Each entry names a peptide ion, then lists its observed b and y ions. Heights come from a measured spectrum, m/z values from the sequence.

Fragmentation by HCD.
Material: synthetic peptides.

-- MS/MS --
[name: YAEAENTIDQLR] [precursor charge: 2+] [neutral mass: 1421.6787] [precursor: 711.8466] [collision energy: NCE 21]
Ion m/z          abundance (%)    ion
==================================================
175.119          33.2             y1
235.108          85.0             b2
288.203          26.8             y2
364.150          52.6             b3
416.262          26.2             y3
435.187          27.9             b4
531.289          54.4             y4
564.230          40.8             b5
594.796          55.0             y10 2+
644.373          29.9             y5
745.420          65.9             y6
859.463          100.0            y7
988.506          82.5             y8
1059.543         72.1             y9
1188.585         54.5             y10

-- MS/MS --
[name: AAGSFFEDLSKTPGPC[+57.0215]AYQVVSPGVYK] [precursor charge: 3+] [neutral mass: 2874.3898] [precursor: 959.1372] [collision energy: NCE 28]
Ion m/z          abundance (%)    ion
==================================================
143.081          18.0             b2
147.113          7.4              y1
200.103          12.4             b3
287.135          20.6             b4
310.176          40.8             y2
409.245          5.0              y3
434.203          17.2             b5
466.266          6.4              y4
563.319          98.6             y5
581.272          7.5              b6
650.351          77.0             y6
710.314          8.1              b7
734.369          23.5             y13 2+
749.419          60.5             y7
762.879          3.4              y14 2+
811.406          100.0            y15 2+
825.341          9.9              b8
848.488          49.4             y8
861.930          16.5             y16 2+
925.977          14.7             y17 2+
938.425          9.5              b9
969.493          28.4             y18 2+
976.546          30.5             y9
1025.457         5.5              b10
1026.035         12.2             y19 2+
1083.549         16.4             y20 2+
1113.530         5.0              b21 2+
1139.609         37.5             y10
1148.070         24.9             y21 2+
1153.552         5.5              b11
1210.647         19.8             y11
1221.604         24.6             y22 2+
1254.600         33.1             b12
1295.138         8.6              y23 2+
1338.654         3.5              y24 2+
1367.165         3.0              y25 2+
1370.677         5.6              y12
1408.674         5.2              b14
1467.730         8.1              y13
1524.752         7.9              y14
1621.804         44.0             y15
1722.852         7.3              y16

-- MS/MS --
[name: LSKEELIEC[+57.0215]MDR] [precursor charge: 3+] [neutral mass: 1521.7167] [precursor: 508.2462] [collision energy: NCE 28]
Ion m/z          abundance (%)    ion
==================================================
175.119          11.1             y1
201.123          4.8              b2
211.097          0.5              y3 2+
290.146          13.6             y2
291.112          9.3              y4 2+
294.155          0.9              b5 2+
329.218          1.5              b3
350.697          6.6              b6 2+
355.633          4.5              y5 2+
407.239          2.3              b7 2+
412.175          4.4              y6 2+
421.186          24.3             y3
458.261          3.6              b4
468.717          0.4              y7 2+
471.761          1.9              b8 2+
551.776          0.4              b9 2+
581.217          65.8             y4
587.304          18.1             b5
661.808          7.4              y10 2+
700.388          75.0             b6
705.324          21.2             y11 2+
710.260          100.0            y5
813.472          12.0             b7
823.344          11.3             y6
936.428          1.3              y7
942.514          2.5              b8
1065.470         1.2              y8
1102.545         0.4              b9
1194.513         2.1              y9

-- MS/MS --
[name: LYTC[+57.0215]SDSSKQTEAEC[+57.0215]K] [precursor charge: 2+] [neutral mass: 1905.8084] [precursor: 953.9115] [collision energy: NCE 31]
Ion m/z          abundance (%)    ion
==================================================
147.113          5.9              y1
277.155          32.9             b2
307.143          77.5             y2
378.202          11.5             b3
436.186          13.7             y3
507.223          19.9             y4
685.299          10.5             y12 2+
737.313          33.9             y6
765.314          24.1             y13 2+
815.838          100.0            y14 2+
865.372          16.9             y7
897.369          34.8             y15 2+
993.467          12.1             y8
1080.499         13.6             y9
1167.531         33.7             y10
1170.510         10.0             b10
1271.557         10.2             b11
1282.558         17.5             y11
1400.600         12.4             b12
1471.637         10.8             b13
1529.621         14.1             y13
1630.668         29.2             y14

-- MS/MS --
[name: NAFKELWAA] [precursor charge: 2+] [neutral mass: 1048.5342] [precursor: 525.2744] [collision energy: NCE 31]
Ion m/z          abundance (%)    ion
==================================================
161.092          100.0            y2
186.087          55.1             b2
333.156          33.7             b3
347.171          8.5              y3
352.192          1.3              b6 2+
445.232          11.9             b7 2+
460.255          1.9              y4
461.251          5.3              b4
480.751          24.2             b8 2+
590.293          22.2             b5
703.377          70.5             b6
717.393          26.7             y6
864.461          46.8             y7
889.457          44.3             b7
935.499          4.0              y8
960.494          8.1              b8

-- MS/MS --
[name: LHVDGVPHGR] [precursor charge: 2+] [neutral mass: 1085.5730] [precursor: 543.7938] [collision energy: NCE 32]
Ion m/z          abundance (%)    ion
==================================================
175.119          3.8              y1
251.150          92.5             b2
350.219          21.0             b3
465.246          4.0              b4
466.252          29.2             y4
487.252          40.1             y9 2+
522.267          3.6              b5
565.320          3.3              y5
621.336          4.9              b6
622.342          41.0             y6
737.369          52.5             y7
836.437          100.0            y8

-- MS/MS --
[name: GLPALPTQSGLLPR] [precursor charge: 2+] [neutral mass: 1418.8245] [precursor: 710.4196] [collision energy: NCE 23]
Ion m/z          abundance (%)    ion
==================================================
171.113          0.6              b2
175.119          0.2              y1
268.166          1.7              b3
272.172          4.1              y2
339.203          11.8             b4
385.256          1.9              y3
436.253          0.1              y8 2+
452.287          35.6             b5
484.780          3.9              y9 2+
498.340          0.2              y4
541.322          4.0              y10 2+
549.340          0.6              b6
555.361          0.9              y5
576.840          0.1              y11 2+
625.367          100.0            y12 2+
642.393          1.6              y6
650.387          0.3              b7
681.909          0.3              y13 2+
770.452          0.7              y7
778.446          0.8              b8
865.478          0.6              b9
871.500          1.0              y8
968.552          60.3             y9
1035.583         0.9              b11
1081.636         4.2              y10
1148.667         1.7              b12
1152.674         1.6              y11
1249.726         1.6              y12

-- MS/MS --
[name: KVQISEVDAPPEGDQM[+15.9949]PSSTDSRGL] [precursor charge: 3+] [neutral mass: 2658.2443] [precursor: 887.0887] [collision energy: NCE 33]
Ion m/z          abundance (%)    ion
==================================================
189.123          0.6              y2
228.171          1.6              b2
345.224          2.4              y3
356.229          8.2              b3
432.257          44.4             y4
450.245          1.7              b8 2+
460.228          20.3             y9 2+
469.313          10.4             b4
485.764          1.4              b9 2+
533.745          3.1              y10 2+
534.290          1.3              b10 2+
547.283          8.2              y5
556.345          2.9              b5
597.775          1.0              y11 2+
647.338          0.5              b12 2+
648.331          9.4              y6
655.288          2.1              y12 2+
685.388          10.3             b6
733.362          0.6              b14 2+
735.363          16.2             y7
784.456          9.1              b7
796.846          7.4              y15 2+
822.395          14.1             y8
845.373          43.8             y16 2+
870.909          1.4              b16 2+
880.891          1.1              y17 2+
899.483          17.1             b8
919.435          100.0            b17 2+
919.448          100.0            y9
970.520          39.4             b9
1066.483         7.1              y10
1114.505         1.0              b21 2+
1194.542         3.6              y11
1293.668         1.3              b12
1309.569         0.9              y12
1366.590         2.0              y13
1465.717         0.6              b14

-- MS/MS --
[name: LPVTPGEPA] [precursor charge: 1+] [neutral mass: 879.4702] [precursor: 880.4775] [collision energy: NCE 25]
Ion m/z          abundance (%)    ion
==================================================
187.108          10.8             y2
211.144          3.0              b2
310.213          2.7              b3
411.260          20.1             b4
470.225          100.0            y5
565.334          3.6              b6
571.272          32.3             y6
694.377          87.8             b7
767.393          6.2              y8
791.430          1.9              b8

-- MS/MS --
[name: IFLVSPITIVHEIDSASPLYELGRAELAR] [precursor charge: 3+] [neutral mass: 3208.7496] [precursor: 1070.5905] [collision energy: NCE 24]
Ion m/z          abundance (%)    ion
==================================================
175.119          4.7              y1
261.160          66.8             b2
359.240          2.8              y3
374.244          77.8             b3
443.267          8.6              y8 2+
473.312          29.1             b4
560.344          21.1             b5
657.397          2.7              b6
737.904          1.7              y13 2+
770.481          3.7              b7
816.939          19.4             y15 2+
874.452          2.6              y16 2+
930.994          4.4              y17 2+
995.516          6.1              y18 2+
1064.045         12.6             y19 2+
1083.681         3.5              b10
1113.579         12.5             y20 2+
1170.121         3.9              y21 2+
1220.645         7.7              y22 2+
1277.187         2.2              y23 2+
1325.714         32.6             y24 2+
1326.226         100.0            b24 2+
1369.230         26.1             y25 2+
1418.764         9.5              y26 2+
1475.306         4.8              y27 2+
1577.894         3.4              b14
1632.870         1.9              y15